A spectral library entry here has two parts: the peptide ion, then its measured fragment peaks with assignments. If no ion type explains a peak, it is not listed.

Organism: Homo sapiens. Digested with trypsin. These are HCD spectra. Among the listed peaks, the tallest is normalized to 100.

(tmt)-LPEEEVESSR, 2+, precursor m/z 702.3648
{158.093, 5}(y1-NH3)  {175.119, 24}(y1)  {227.102, 8}(internal PE)  {230.170, 100}(tag ion)
{315.259, 31}(a1)  {343.254, 38}(b1)  {349.183, 9}(y3)  {356.145, 5}(internal PEE)
{485.189, 10}(internal PEEE)  {569.350, 6}(b3)  {577.295, 8}(y5)  {584.257, 5}(internal PEEEV)
{698.396, 6}(b4)  {706.337, 8}(y6)  {827.434, 15}(b5)  {835.378, 11}(y7)
{964.425, 4}(y8)  {1043.468, 4}(y9-H2O)  {1055.546, 4}(b7)  {1061.474, 62}(y9)
Probability correct: 99%

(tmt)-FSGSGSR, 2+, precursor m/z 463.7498
{112.087, 34}(imm. R-NH3)  {120.081, 22}(imm. F)  {145.061, 8}(internal SG)  {158.092, 59}(y1-NH3)
{175.119, 93}(y1)  {230.170, 100}(tag ion)  {245.125, 22}(y2-NH3)  {302.146, 15}(y3-NH3)
{349.244, 20}(a1)  {377.239, 27}(b1)  {389.177, 8}(y4-NH3)  {436.276, 16}(a2)
{446.199, 8}(y5-NH3)  {454.743, 38}(precursor-H2O^2)  {521.292, 32}(b3)  {533.232, 10}(y6-NH3)
{550.258, 41}(y6)  {580.330, 20}(a4)  {590.314, 10}(b4-H2O)  {608.324, 36}(b4)
{637.351, 13}(a5)  {665.346, 65}(b5)
Probability correct: 98%

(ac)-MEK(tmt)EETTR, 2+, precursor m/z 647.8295
{112.087, 22}(imm. R-NH3)  {146.063, 29}(a1)  {158.092, 28}(y1-NH3)  {174.058, 25}(b1)
{175.119, 100}(y1)  {230.170, 96}(tag ion)  {259.140, 15}(y2-NH3)  {276.166, 15}(y2)
{377.214, 34}(y3)  {496.783, 18}(y6^2)  {506.257, 28}(y4)  {616.348, 14}(internal EK(tmt)E)
{632.362, 14}(a3)  {638.823, 21}(precursor-H2O^2)  {660.360, 28}(b3)  {761.402, 16}(a4)
{789.402, 50}(b4)  {890.446, 16}(a5)  {918.444, 49}(b5)  {991.497, 11}(a6)
{1019.495, 13}(b6)
Probability correct: 99%

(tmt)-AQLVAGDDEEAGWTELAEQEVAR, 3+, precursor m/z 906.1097
{159.092, 100}(imm. W)  {175.119, 31}(y1)  {230.170, 35}(tag ion)  {231.098, 11}(internal TE)
{245.077, 15}(internal DE)  {246.156, 14}(y2)  {258.109, 16}(internal EQ)  {345.225, 15}(y3)
{359.120, 17}(internal AGDD)  {429.266, 28}(b2)  {542.350, 52}(b3)  {602.326, 16}(y5)
{641.419, 76}(b4)  {712.456, 41}(b5)  {731.368, 27}(y6)  {802.407, 46}(y7)
{884.504, 20}(b7)  {915.490, 32}(y8)  {999.530, 33}(b8)  {1044.533, 31}(y9)
{1128.578, 22}(b9)  {1145.581, 45}(y10)  {1257.618, 22}(b10)  {1328.649, 14}(b11)
{1385.675, 21}(b12)  {1386.676, 24}(b12 isotope)  {1388.681, 13}(y12)
Probability correct: 99%